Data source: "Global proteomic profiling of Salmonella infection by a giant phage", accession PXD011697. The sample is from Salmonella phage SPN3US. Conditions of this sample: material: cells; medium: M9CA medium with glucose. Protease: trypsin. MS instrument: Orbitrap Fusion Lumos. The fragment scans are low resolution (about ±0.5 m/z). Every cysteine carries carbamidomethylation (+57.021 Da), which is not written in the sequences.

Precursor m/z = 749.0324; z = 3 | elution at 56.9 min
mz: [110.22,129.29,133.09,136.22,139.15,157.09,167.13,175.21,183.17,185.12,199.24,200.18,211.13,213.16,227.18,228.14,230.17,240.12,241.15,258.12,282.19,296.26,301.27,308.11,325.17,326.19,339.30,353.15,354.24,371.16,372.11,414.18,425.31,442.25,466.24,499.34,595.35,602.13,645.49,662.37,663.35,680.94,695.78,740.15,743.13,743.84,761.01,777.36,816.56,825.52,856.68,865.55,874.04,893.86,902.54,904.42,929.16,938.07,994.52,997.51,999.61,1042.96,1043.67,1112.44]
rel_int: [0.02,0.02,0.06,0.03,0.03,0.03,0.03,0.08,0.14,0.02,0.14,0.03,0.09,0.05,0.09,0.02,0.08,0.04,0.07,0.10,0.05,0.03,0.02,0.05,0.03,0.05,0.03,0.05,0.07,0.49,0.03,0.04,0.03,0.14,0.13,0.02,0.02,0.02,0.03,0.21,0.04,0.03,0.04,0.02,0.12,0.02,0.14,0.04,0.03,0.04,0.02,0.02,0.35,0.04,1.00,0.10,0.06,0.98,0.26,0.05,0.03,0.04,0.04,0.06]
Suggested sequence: CPIAGPECAQTRPVLEGSFR
Match probability: 50%
Next best: CPLAGPECAQTRPVLEGSFR 50%
The I/L forms fit the peaks equally well.
Precursor neutral mass: 2244.075 Da
Fragment annotation, assuming the first: 902.54 is y16^2, 938.07 is y17^2, 371.16 is b3, 874.04 is y15^2, 994.52 is y18^2, 662.37 is b12-H2O^2, 761.01 is y13^2, 442.25 is b4, 466.24 is y4, 743.13 is precursor-H2O^3, 258.12 is b2, 904.42 is y8, 175.21 is y1, 230.17 is a2, 133.09 is a1, 353.15 is b3-H2O, 825.52 is y14^2, 240.12 is b2-H2O, 1042.96 is y19^2, 372.11 is b3 M+1, 645.49 is y11^2, 680.94 is y12^2, 157.09 is y1-H2O, 499.34 is b5, 595.35 is y5